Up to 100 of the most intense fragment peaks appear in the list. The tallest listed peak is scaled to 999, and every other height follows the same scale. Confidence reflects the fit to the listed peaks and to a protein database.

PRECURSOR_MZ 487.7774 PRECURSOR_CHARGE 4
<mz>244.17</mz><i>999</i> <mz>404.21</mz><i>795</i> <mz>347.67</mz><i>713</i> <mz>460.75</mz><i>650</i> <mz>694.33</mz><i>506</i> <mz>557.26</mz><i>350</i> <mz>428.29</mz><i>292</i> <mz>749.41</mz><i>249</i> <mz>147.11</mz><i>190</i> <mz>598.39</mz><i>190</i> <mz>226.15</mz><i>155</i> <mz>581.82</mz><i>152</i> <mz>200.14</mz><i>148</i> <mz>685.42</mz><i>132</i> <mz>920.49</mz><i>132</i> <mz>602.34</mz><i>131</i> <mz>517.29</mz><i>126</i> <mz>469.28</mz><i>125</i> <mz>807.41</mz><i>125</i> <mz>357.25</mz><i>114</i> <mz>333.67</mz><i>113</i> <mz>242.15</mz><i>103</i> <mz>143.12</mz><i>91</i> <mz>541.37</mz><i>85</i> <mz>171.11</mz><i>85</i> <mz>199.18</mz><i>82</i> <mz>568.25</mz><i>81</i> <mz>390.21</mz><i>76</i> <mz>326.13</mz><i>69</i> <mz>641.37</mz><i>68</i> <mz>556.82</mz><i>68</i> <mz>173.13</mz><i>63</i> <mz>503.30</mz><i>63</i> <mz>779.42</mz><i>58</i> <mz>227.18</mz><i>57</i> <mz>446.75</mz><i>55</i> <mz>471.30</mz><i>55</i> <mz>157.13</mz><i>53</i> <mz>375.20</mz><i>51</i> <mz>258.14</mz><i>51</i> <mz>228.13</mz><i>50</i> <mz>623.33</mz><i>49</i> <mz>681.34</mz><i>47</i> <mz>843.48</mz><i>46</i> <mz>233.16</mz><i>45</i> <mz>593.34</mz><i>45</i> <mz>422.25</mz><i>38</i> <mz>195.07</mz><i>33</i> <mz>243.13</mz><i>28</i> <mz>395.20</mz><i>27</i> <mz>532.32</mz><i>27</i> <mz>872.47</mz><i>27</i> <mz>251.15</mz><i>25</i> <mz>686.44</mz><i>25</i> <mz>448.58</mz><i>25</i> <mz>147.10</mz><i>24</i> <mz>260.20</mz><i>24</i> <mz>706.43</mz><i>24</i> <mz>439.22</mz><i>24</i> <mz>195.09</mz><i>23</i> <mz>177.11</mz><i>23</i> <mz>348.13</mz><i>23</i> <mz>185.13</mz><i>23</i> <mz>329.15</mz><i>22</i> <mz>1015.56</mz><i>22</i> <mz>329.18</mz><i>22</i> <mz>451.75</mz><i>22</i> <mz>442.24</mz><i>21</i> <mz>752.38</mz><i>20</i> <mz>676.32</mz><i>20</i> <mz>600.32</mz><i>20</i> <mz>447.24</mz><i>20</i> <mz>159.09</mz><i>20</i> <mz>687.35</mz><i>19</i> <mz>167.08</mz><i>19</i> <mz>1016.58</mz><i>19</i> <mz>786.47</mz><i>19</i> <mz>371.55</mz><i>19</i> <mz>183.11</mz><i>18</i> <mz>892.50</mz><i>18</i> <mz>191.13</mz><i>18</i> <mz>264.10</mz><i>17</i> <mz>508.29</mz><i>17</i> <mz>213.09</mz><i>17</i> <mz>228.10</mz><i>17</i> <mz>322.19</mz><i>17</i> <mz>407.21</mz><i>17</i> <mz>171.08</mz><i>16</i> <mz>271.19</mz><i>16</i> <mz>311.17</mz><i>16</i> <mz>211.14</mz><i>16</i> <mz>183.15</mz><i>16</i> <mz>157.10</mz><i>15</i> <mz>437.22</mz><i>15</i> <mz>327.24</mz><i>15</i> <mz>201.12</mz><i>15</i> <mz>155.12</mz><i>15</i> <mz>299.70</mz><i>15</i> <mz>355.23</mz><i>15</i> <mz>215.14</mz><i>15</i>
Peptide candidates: {"RGDLDHILIETSGLALPK": 0.99}
Modifications: none
Cleavages seen: 14 of 17
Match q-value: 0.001
Order not shown by the fragments: R1-L4
Identified fragments: y1 +K 147.11, y2 +P 244.17, y3 +L 357.25, y4 +A 428.29, y5 +L 541.37, y5++ 271.19, y6 +G 598.39, y6++ 299.70, y7 +S 685.42, y8 +T 786.47, b4 442.24, b5 +D 557.26, b6 +H 694.33, b6++ 347.67, b7 +I 807.41, b7++ 404.21, b8 +L 920.49, b8++ 460.75, b9++ +I 517.29, b10++ +E 581.82, y2-H2O 226.15, b6-H2O 676.32, b7-H2O++ 395.20, b8-H2O++ 451.75, b9-H2O++ 508.29, b11-H2O++ 623.33, a7 779.42, a8 892.50, internal GL-CO 143.12, internal LA-CO 157.13, internal GL 171.11, internal LP-CO 183.15, internal LA 185.13, internal IL-CO 199.18, internal LP 211.14, internal IE-CO 215.14, internal IL 227.18, internal GLA 242.15, internal IE 243.13, internal HI 251.15, internal SGL 258.14, internal SGLA 329.18, internal GLAL 355.23

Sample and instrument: The peptides come from proteins digested with trypsin. Spectra were acquired on Q Exactive.